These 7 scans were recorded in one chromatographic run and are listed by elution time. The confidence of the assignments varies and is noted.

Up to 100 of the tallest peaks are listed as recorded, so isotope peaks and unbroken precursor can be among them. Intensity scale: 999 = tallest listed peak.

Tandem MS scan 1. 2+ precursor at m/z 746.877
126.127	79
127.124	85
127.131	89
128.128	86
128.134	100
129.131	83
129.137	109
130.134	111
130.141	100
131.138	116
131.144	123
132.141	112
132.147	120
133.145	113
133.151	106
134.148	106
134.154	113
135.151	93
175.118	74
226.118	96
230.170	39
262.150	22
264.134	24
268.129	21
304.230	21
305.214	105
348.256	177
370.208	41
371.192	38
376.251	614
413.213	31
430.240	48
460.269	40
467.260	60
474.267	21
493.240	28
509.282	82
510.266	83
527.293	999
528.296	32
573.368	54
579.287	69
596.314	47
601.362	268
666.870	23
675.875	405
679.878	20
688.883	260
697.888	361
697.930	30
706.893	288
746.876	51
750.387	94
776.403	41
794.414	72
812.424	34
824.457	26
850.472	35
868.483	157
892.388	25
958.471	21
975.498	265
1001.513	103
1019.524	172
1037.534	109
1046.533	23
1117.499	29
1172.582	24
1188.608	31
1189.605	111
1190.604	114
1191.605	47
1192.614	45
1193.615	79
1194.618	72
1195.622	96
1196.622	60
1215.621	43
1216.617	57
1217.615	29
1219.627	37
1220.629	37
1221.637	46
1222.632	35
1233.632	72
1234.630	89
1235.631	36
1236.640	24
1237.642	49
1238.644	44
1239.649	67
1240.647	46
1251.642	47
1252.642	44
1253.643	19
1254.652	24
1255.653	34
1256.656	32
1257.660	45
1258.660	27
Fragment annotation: 175.118 = y1, 262.150 = y2, 430.240 = y4, 527.293 = y5, 892.388 = y8, 1117.499 = y10, 376.251 = b1, 601.362 = b3, 413.213 = y4-NH3, 509.282 = y5-H2O, 510.266 = y5-NH3, 596.314 = y6-H3PO4, 794.414 = y8-H3PO4, 1019.524 = y10-H3PO4, 868.483 = b6-H3PO4, 348.256 = a1, 573.368 = a3, 697.888 = prec-H3PO4++, 746.876 = prec++, 226.118 = internal PQ, 305.214 = intact tag, 126.127 = reporter ion, 127.124 = reporter ion, 127.131 = reporter ion, 128.128 = reporter ion, 128.134 = reporter ion, 129.131 = reporter ion, 129.137 = reporter ion, 130.134 = reporter ion, 130.141 = reporter ion, 131.138 = reporter ion, 131.144 = reporter ion, 132.141 = reporter ion, 132.147 = reporter ion, 133.145 = reporter ion, 133.151 = reporter ion, 134.148 = reporter ion, 134.154 = reporter ion, 135.151 = reporter ion, 528.296 = y5 M+1
Peptide candidates:
* [+304.2071]-APQPTS[+79.9663]PPASR [0.99]
Backbone bonds with an ion: 6 of 10; Organism: Homo sapiens; Measured neutral mass: 1491.739 Da

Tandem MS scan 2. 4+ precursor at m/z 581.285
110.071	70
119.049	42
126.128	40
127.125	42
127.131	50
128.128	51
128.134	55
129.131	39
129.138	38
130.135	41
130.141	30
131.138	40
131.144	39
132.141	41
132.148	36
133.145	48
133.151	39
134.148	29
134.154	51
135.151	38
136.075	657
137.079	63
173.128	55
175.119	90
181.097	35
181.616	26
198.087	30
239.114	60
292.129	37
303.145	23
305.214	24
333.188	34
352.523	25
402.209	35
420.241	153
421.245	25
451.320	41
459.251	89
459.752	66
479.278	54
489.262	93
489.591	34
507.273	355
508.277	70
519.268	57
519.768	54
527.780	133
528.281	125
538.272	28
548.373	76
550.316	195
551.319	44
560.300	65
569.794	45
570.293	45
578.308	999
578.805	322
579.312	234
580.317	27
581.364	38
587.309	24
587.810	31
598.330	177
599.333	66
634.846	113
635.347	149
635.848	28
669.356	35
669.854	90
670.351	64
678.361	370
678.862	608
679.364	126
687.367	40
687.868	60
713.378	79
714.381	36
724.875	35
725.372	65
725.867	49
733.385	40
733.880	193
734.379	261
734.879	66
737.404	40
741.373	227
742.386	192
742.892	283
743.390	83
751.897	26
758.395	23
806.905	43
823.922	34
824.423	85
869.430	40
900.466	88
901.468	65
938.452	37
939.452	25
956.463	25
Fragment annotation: 175.119 = y1, 333.188 = y3, 420.241 = b1, 507.273 = b2, 578.308 = b3, 741.373 = b4, 869.430 = b5, 956.463 = b6, 402.209 = y4-H3PO4, 598.330 = y6-H3PO4, 459.251 = y8-H3PO4++, 527.780 = y9-H3PO4++, 634.846 = y11-H3PO4++, 678.361 = y12-H3PO4++, 742.386 = y13-H3PO4++, 823.922 = y14-H3PO4++, 489.262 = b2-H2O, 560.300 = b3-H2O, 938.452 = b6-H2O, 479.278 = a2, 550.316 = a3, 713.378 = a4, 239.114 = internal TH, 292.129 = internal YQ, 110.071 = H immonium, 136.075 = Y immonium, 305.214 = intact tag, 126.128 = reporter ion, 127.125 = reporter ion, 127.131 = reporter ion, 128.128 = reporter ion, 128.134 = reporter ion, 129.131 = reporter ion, 129.138 = reporter ion, 130.135 = reporter ion, 130.141 = reporter ion, 131.138 = reporter ion, 131.144 = reporter ion, 132.141 = reporter ion, 132.148 = reporter ion, 133.145 = reporter ion, 133.151 = reporter ion, 134.148 = reporter ion, 134.154 = reporter ion, 135.151 = reporter ion, 137.079 = Y immonium M+1, 421.245 = b1 M+1, 459.752 = y8-H3PO4++ M+1, 508.277 = b2 M+1, 528.281 = y9-H3PO4++ M+1, 551.319 = a3 M+1, 579.312 = b3 M+1, 580.317 = b3 M+2, 599.333 = y6-H3PO4 M+1, 635.347 = y11-H3PO4++ M+1, 635.848 = y11-H3PO4++ M+2, 678.862 = y12-H3PO4++ M+1, 679.364 = y12-H3PO4++ M+2, 714.381 = a4 M+1, 742.892 = y13-H3PO4++ M+1, 743.390 = y13-H3PO4++ M+2, 939.452 = b6-H2O M+1
Peptide candidates:
* [+304.2071]-DSAYQSITHYRPVS[+79.9663]ASR [0.99]
Backbone bonds with an ion: 8 of 16; Organism: Homo sapiens; Measured neutral mass: 2321.111 Da

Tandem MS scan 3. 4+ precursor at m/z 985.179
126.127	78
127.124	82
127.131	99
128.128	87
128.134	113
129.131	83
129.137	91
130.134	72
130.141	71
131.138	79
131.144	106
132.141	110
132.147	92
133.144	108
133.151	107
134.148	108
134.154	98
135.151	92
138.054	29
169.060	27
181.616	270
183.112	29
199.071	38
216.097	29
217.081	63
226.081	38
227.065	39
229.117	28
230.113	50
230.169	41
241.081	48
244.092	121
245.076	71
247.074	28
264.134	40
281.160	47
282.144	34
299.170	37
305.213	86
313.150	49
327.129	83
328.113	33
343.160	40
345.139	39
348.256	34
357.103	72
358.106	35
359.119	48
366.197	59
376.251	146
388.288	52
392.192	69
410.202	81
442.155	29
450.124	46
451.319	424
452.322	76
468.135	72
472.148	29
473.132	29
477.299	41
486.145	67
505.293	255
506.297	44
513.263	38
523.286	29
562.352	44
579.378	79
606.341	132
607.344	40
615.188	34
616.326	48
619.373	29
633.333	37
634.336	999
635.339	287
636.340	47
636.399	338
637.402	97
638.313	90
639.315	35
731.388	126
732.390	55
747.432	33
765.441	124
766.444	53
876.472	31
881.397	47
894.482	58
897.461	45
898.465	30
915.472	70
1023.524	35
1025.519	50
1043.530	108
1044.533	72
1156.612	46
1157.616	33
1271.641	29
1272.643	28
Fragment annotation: 451.319 = y1, 579.378 = y2, 636.399 = y3, 765.441 = y4, 894.482 = y5, 1023.524 = y6, 376.251 = b1, 505.293 = b2, 634.336 = b3, 731.388 = b4, 915.472 = b6, 1043.530 = b7, 1156.612 = b8, 1271.641 = b9, 562.352 = y2-NH3, 619.373 = y3-NH3, 747.432 = y4-H2O, 876.472 = y5-H2O, 616.326 = b3-H2O, 897.461 = b6-H2O, 1025.519 = b7-H2O, 348.256 = a1, 477.299 = a2, 606.341 = a3, 199.071 = internal DT-H2O, 216.097 = internal SQ, 217.081 = internal DT, 227.065 = internal DE-H2O, 229.117 = internal LD, 230.113 = internal TQ, 244.092 = internal DQ, 245.076 = internal DE, 247.074 = internal DM, 264.134 = internal PPS-H2O, 282.144 = internal PPS, 313.150 = internal PSQ, 327.129 = internal QDT-H2O, 343.160 = internal VQD, 345.139 = internal QDT, 359.119 = internal DQD, 410.202 = internal PPSQ, 523.286 = internal PPSQL, 638.313 = internal PPSQLD, 305.213 = intact tag, 126.127 = reporter ion, 127.124 = reporter ion, 127.131 = reporter ion, 128.128 = reporter ion, 128.134 = reporter ion, 129.131 = reporter ion, 129.137 = reporter ion, 130.134 = reporter ion, 130.141 = reporter ion, 131.138 = reporter ion, 131.144 = reporter ion, 132.141 = reporter ion, 132.147 = reporter ion, 133.144 = reporter ion, 133.151 = reporter ion, 134.148 = reporter ion, 134.154 = reporter ion, 135.151 = reporter ion, 452.322 = y1 M+1, 506.297 = b2 M+1, 607.344 = a3 M+1, 635.339 = b3 M+1, 636.340 = b3 M+2, 637.402 = y3 M+1, 639.315 = internal PPSQLD M+1, 732.390 = b4 M+1, 766.444 = y4 M+1, 898.465 = b6-H2O M+1, 1044.533 = b7 M+1, 1157.616 = b8 M+1, 1272.643 = b9 M+1
Peptide candidates:
* [+304.2071]-AEEPPSQLDQDTQVQDMDEGS[+79.9663]DDEEEGQK[+304.2071] [0.75]
* [+304.2071]-AEEPPSQLDQDT[+79.9663]QVQDMDEGSDDEEEGQK[+304.2071] [0.20]
Positional isomers that this scan does not fully resolve.
Organism: Homo sapiens; Measured neutral mass: 3936.687 Da

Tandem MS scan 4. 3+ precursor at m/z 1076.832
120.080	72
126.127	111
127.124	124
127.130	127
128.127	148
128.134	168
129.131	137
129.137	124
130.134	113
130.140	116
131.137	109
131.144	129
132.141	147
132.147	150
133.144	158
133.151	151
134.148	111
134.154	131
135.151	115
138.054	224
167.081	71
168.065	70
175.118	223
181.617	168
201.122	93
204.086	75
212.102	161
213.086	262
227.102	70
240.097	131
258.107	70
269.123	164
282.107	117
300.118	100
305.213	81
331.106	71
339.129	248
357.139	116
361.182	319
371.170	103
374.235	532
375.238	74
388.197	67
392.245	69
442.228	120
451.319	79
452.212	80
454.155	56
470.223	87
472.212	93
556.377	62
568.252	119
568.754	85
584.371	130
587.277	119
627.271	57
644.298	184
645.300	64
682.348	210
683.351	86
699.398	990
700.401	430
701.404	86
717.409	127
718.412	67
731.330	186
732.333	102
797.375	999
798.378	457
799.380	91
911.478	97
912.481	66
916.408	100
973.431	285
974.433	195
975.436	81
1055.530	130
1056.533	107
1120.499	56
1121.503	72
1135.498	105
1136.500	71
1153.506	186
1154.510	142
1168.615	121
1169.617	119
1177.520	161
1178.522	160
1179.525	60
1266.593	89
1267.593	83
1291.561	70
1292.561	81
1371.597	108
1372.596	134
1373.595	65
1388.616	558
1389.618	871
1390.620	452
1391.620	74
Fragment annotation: 175.118 = y1, 361.182 = y3, 587.277 = y5, 644.298 = y6, 731.330 = y7, 916.408 = y9, 973.431 = y10, 1120.499 = y11, 1177.520 = y12, 1291.561 = y13, 1388.616 = y14, 472.212 = b1, 682.348 = b3, 797.375 = b4, 1153.506 = b8, 1266.593 = b9, 627.271 = y6-NH3, 1371.597 = y14-NH3, 584.371 = b3-H3PO4, 699.398 = b4-H3PO4, 911.478 = b6-H3PO4, 1055.530 = b8-H3PO4, 1135.498 = b8-H2O, 1168.615 = b9-H3PO4, 201.122 = internal LS, 212.102 = internal PN, 213.086 = internal DP, 227.102 = internal PE, 269.123 = internal PNG, 282.107 = internal PDS-H2O, 300.118 = internal PDS, 357.139 = internal PDSG, 470.223 = internal PDSGL, 120.080 = F immonium, 305.213 = intact tag, 126.127 = reporter ion, 127.124 = reporter ion, 127.130 = reporter ion, 128.127 = reporter ion, 128.134 = reporter ion, 129.131 = reporter ion, 129.137 = reporter ion, 130.134 = reporter ion, 130.140 = reporter ion, 131.137 = reporter ion, 131.144 = reporter ion, 132.141 = reporter ion, 132.147 = reporter ion, 133.144 = reporter ion, 133.151 = reporter ion, 134.148 = reporter ion, 134.154 = reporter ion, 135.151 = reporter ion, 645.300 = y6 M+1, 683.351 = b3 M+1, 700.401 = b4-H3PO4 M+1, 701.404 = b4-H3PO4 M+2, 732.333 = y7 M+1, 798.378 = b4 M+1, 799.380 = b4 M+2, 912.481 = b6-H3PO4 M+1, 974.433 = y10 M+1, 975.436 = y10 M+2, 1056.533 = b8-H3PO4 M+1, 1121.503 = y11 M+1, 1136.500 = b8-H2O M+1, 1154.510 = b8 M+1, 1169.617 = b9-H3PO4 M+1, 1178.522 = y12 M+1, 1179.525 = y12 M+2, 1267.593 = b9 M+1, 1292.561 = y13 M+1, 1372.596 = y14-NH3 M+1, 1373.595 = y14-NH3 M+2, 1389.618 = y14 M+1, 1390.620 = y14 M+2, 1391.620 = y14 M+3
Peptide candidates:
* [+304.2071]-S[+79.9663]PLDPDSGLLSC[+57.0215]TLPNGFGGQSGPEGER [0.99]
Backbone bonds with an ion: 16 of 27; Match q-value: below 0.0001; Organism: Homo sapiens; Measured neutral mass: 3227.474 Da

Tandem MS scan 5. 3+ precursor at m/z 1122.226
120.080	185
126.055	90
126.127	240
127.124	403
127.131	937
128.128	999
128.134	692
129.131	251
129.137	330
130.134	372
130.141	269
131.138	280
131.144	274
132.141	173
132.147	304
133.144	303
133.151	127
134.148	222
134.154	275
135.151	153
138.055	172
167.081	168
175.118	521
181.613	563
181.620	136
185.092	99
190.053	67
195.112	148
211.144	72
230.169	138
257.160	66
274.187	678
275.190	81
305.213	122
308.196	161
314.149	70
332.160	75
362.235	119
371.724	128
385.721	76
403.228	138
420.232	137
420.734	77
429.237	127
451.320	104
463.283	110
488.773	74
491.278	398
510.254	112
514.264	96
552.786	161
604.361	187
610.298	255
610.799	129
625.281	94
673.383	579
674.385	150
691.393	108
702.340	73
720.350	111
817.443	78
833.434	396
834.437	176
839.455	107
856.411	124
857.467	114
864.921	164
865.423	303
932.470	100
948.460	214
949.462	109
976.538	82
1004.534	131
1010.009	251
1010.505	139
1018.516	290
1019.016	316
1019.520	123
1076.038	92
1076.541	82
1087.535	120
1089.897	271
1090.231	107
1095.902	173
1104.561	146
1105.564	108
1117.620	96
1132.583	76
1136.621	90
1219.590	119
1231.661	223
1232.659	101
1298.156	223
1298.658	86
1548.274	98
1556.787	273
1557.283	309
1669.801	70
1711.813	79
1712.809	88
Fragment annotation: 175.118 = y1, 274.187 = y2, 403.228 = y3, 720.350 = y6, 833.434 = y7, 948.460 = y8, 1104.561 = y9, 552.786 = y9++, 1219.590 = y10, 610.298 = y10++, 864.921 = y15++, 1018.516 = y18++, 362.235 = b1, 491.278 = b2, 604.361 = b3, 257.160 = y2-NH3, 514.264 = y4-H2O, 702.340 = y6-H2O, 1087.535 = y9-NH3, 1711.813 = y15-NH3, 856.411 = y15-NH3++, 1010.009 = y18-NH3++, 673.383 = b4-H3PO4, 857.467 = b6-H3PO4, 1004.534 = b7-H3PO4, 1117.620 = b8-H3PO4, 1231.661 = b9-H3PO4, 463.283 = a2, 167.081 = internal PS-H2O, 185.092 = internal PS, 195.112 = internal PP, 211.144 = internal PL, 308.196 = internal PPL, 314.149 = internal PSF-H2O, 332.160 = internal PSF, 510.254 = internal PPSID, 625.281 = internal PPSIDD, 120.080 = F immonium, 305.213 = intact tag, 126.127 = reporter ion, 127.124 = reporter ion, 127.131 = reporter ion, 128.128 = reporter ion, 128.134 = reporter ion, 129.131 = reporter ion, 129.137 = reporter ion, 130.134 = reporter ion, 130.141 = reporter ion, 131.138 = reporter ion, 131.144 = reporter ion, 132.141 = reporter ion, 132.147 = reporter ion, 133.144 = reporter ion, 133.151 = reporter ion, 134.148 = reporter ion, 134.154 = reporter ion, 135.151 = reporter ion, 275.190 = y2 M+1, 610.799 = y10++ M+1, 674.385 = b4-H3PO4 M+1, 834.437 = y7 M+1, 865.423 = y15++ M+1, 949.462 = y8 M+1, 1010.505 = y18-NH3++ M+1, 1019.016 = y18++ M+1, 1019.520 = y18++ M+2, 1105.564 = y9 M+1, 1232.659 = b9-H3PO4 M+1, 1712.809 = y15-NH3 M+1
Peptide candidates:
* [+304.2071]-GELS[+79.9663]PSFLNPPLPPSIDDRDLSTEEVR [0.80]
* [+304.2071]-GELSPS[+79.9663]FLNPPLPPSIDDRDLSTEEVR [0.20]
Positional isomers that this scan does not fully resolve.
Organism: Homo sapiens; Measured neutral mass: 3363.656 Da

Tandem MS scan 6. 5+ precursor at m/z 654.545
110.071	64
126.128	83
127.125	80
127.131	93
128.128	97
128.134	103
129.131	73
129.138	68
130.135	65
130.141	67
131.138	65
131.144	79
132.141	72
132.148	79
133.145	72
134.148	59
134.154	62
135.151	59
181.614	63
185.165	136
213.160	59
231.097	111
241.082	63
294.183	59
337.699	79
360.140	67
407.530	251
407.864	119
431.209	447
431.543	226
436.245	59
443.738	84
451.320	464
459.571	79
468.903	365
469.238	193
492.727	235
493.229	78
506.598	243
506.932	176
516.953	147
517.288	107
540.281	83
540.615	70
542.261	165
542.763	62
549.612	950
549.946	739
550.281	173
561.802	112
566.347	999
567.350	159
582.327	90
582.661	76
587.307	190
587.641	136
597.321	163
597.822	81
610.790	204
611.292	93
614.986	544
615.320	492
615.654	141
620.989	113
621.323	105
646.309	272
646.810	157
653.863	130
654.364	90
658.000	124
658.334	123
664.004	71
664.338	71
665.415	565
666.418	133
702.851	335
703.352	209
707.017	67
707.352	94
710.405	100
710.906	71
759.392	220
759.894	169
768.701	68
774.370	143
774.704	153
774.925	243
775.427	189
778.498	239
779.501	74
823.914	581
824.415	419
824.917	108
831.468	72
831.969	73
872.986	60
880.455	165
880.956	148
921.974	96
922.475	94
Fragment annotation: 451.320 = y1, 566.347 = y2, 665.415 = y3, 778.498 = y4, 492.727 = b6++, 542.261 = b7++, 610.790 = b8++, 407.530 = b8+++, 646.309 = b9++, 431.209 = b9+++, 702.851 = b10++, 468.903 = b10+++, 759.392 = b11++, 506.598 = b11+++, 823.914 = b12++, 549.612 = b12+++, 880.455 = b13++, 587.307 = b13+++, 620.989 = b14+++, 664.004 = b15+++, 707.017 = b16+++, 774.370 = b18+++, 294.183 = b3-H3PO4++, 337.699 = b4-H3PO4++, 443.738 = b6-H3PO4++, 561.802 = b8-H3PO4++, 597.321 = b9-H3PO4++, 710.405 = b11-H3PO4++, 774.925 = b12-H3PO4++, 831.468 = b13-H3PO4++, 921.974 = b14-H2O++, 185.165 = internal VL-CO, 213.160 = internal VL, 231.097 = internal TE, 360.140 = internal TEE, 110.071 = H immonium, 126.128 = reporter ion, 127.125 = reporter ion, 127.131 = reporter ion, 128.128 = reporter ion, 128.134 = reporter ion, 129.131 = reporter ion, 129.138 = reporter ion, 130.135 = reporter ion, 130.141 = reporter ion, 131.138 = reporter ion, 131.144 = reporter ion, 132.141 = reporter ion, 132.148 = reporter ion, 133.145 = reporter ion, 134.148 = reporter ion, 134.154 = reporter ion, 135.151 = reporter ion, 407.864 = b8+++ M+1, 431.543 = b9+++ M+1, 469.238 = b10+++ M+1, 493.229 = b6++ M+1, 506.932 = b11+++ M+1, 542.763 = b7++ M+1, 549.946 = b12+++ M+1, 550.281 = b12+++ M+2, 567.350 = y2 M+1, 587.641 = b13+++ M+1, 597.822 = b9-H3PO4++ M+1, 611.292 = b8++ M+1, 621.323 = b14+++ M+1, 646.810 = b9++ M+1, 664.338 = b15+++ M+1, 666.418 = y3 M+1, 703.352 = b10++ M+1, 707.352 = b16+++ M+1, 710.906 = b11-H3PO4++ M+1, 759.894 = b11++ M+1, 774.704 = b18+++ M+1, 775.427 = b12-H3PO4++ M+1, 779.501 = y4 M+1, 824.415 = b12++ M+1, 824.917 = b12++ M+2, 831.969 = b13-H3PO4++ M+1, 880.956 = b13++ M+1, 922.475 = b14-H2O++ M+1
Peptide candidates:
* [+304.2071]-RGS[+79.9663]SPDVHALLEITEESDAVLVDK[+304.2071] [0.75]
* [+304.2071]-RGSS[+79.9663]PDVHALLEITEESDAVLVDK[+304.2071] [0.25]
Positional isomers that this scan does not fully resolve.
Organism: Homo sapiens; Measured neutral mass: 3267.689 Da

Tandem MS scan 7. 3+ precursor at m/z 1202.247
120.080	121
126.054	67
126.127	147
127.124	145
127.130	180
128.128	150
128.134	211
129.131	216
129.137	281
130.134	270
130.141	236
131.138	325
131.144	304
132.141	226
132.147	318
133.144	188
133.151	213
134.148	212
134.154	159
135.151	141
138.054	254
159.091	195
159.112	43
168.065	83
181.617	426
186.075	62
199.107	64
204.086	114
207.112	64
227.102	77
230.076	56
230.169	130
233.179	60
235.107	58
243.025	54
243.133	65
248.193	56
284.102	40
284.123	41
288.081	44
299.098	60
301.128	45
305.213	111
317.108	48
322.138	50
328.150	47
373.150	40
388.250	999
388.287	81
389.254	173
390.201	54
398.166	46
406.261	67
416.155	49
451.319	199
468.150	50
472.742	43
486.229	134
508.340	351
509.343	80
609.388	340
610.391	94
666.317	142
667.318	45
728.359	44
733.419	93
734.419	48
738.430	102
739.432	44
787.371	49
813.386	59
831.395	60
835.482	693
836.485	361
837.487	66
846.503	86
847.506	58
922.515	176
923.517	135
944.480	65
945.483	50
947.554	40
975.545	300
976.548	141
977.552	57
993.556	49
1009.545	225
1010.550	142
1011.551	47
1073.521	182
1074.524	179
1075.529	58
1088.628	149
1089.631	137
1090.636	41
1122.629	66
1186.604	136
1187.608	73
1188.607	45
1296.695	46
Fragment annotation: 451.319 = y1, 508.340 = y2, 609.388 = y3, 738.430 = y4, 835.482 = y5, 922.515 = y6, 1009.545 = y7, 1122.629 = y8, 1296.695 = y10, 486.229 = b1, 831.395 = b4, 944.480 = b5, 1073.521 = b6, 1186.604 = b7, 666.317 = b3-H2O, 733.419 = b4-H3PO4, 813.386 = b4-H2O, 846.503 = b5-H3PO4, 975.545 = b6-H3PO4, 1088.628 = b7-H3PO4, 199.107 = internal PT, 207.112 = internal SF-CO, 227.102 = internal PE, 230.076 = internal ND, 235.107 = internal SF, 243.133 = internal LE, 288.081 = internal DGD, 299.098 = internal NDS-H2O, 301.128 = internal WN, 317.108 = internal NDS, 322.138 = internal SFS, 328.150 = internal PET, 390.201 = internal FLE, 416.155 = internal WND, 120.080 = F immonium, 159.091 = W immonium, 305.213 = intact tag, 126.127 = reporter ion, 127.124 = reporter ion, 127.130 = reporter ion, 128.128 = reporter ion, 128.134 = reporter ion, 129.131 = reporter ion, 129.137 = reporter ion, 130.134 = reporter ion, 130.141 = reporter ion, 131.138 = reporter ion, 131.144 = reporter ion, 132.141 = reporter ion, 132.147 = reporter ion, 133.144 = reporter ion, 133.151 = reporter ion, 134.148 = reporter ion, 134.154 = reporter ion, 135.151 = reporter ion, 509.343 = y2 M+1, 610.391 = y3 M+1, 667.318 = b3-H2O M+1, 734.419 = b4-H3PO4 M+1, 739.432 = y4 M+1, 836.485 = y5 M+1, 837.487 = y5 M+2, 847.506 = b5-H3PO4 M+1, 923.517 = y6 M+1, 945.483 = b5 M+1, 976.548 = b6-H3PO4 M+1, 977.552 = b6-H3PO4 M+2, 1010.550 = y7 M+1, 1011.551 = y7 M+2, 1074.524 = b6 M+1, 1075.529 = b6 M+2, 1089.631 = b7-H3PO4 M+1, 1090.636 = b7-H3PO4 M+2, 1187.608 = b7 M+1, 1188.607 = b7 M+2
Peptide candidates:
* [+304.2071]-T[+79.9663]PTFLEIWNDSVDGDSFSSLSSPETGK[+304.2071] [0.98]
Backbone bonds with an ion: 14 of 26; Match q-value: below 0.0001; Organism: Homo sapiens; Measured neutral mass: 3603.719 Da

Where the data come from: The sample under study is from Homo sapiens. Sample conditions: strain: RPE1; material: cells; tmt mix: wild type and Cdh1 mutant, barasertib and untreated. Peptides were generated by digestion with trypsin. Acquisition details: instrument Orbitrap Eclipse, fragmentation HCD.